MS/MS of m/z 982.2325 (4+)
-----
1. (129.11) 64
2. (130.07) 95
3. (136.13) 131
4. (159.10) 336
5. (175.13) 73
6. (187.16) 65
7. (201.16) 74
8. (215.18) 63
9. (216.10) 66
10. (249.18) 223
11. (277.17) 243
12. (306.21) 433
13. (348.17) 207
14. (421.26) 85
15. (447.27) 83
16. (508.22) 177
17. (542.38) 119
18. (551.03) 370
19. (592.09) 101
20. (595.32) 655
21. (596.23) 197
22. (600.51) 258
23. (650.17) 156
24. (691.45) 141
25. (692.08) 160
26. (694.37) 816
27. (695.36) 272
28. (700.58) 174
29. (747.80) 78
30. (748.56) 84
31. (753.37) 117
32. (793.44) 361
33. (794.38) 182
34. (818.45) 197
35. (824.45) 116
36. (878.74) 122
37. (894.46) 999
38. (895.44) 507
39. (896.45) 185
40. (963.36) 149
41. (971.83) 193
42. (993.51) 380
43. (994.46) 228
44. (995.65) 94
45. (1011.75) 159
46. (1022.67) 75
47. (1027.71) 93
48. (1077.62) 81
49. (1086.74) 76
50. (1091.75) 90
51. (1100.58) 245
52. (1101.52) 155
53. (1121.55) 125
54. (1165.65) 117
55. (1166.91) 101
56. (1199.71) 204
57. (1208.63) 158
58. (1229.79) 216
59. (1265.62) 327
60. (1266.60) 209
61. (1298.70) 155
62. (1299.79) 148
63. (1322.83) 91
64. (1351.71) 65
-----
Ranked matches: {"LYAVEKNPNAVVTLENWQFEEWGSQVTVVSSDMR": 0.99}
Modified residues: none
Calculated monoisotopic mass: 3924.8993 Da
Observed mass: 3924.901 Da
Residues whose order the peaks leave open: L1-Y2, E5-N7, P8-A10, L14-N16, Q18-W22
Explained peaks:
136.13	immonium Y
159.10	immonium W
175.13	y1+
249.18	a2+
277.17	b2+
306.21	y2+
348.17	b3+
421.26	y3+
447.27	b4+
508.22	y4+
551.03	b10++
595.32	y5+
596.23	y5+ isotope
600.51	b11++
650.17	b12++
694.37	y6+
695.36	y6+ isotope
700.58	b13++
793.44	y7+
794.38	y7+ isotope
818.45	b7+
878.74	b16++
894.46	y8+
895.44	y8+ isotope
971.83	b17++
993.51	y9+
994.46	y9+ isotope
1100.58	b10+
1101.52	b10+ isotope
1121.55	y10+
1199.71	b11+
1208.63	y11+
1265.62	y12+
1266.60	y12+ isotope
1298.70	b12+
1299.79	b12+ isotope

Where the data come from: Sample species: Mus musculus. Experimental condition: strain: TX1072 female embryonic stem cell line or derived clone; material: embryonic stem cell nuclear extract; extract: anti-FLAG immunoprecipitation, on-bead digest. For digestion, trypsin was used. Mass spectrometer: Orbitrap Fusion. Fragmentation method: HCD. Low-resolution MS/MS; allow 0.5 m/z on fragment masses.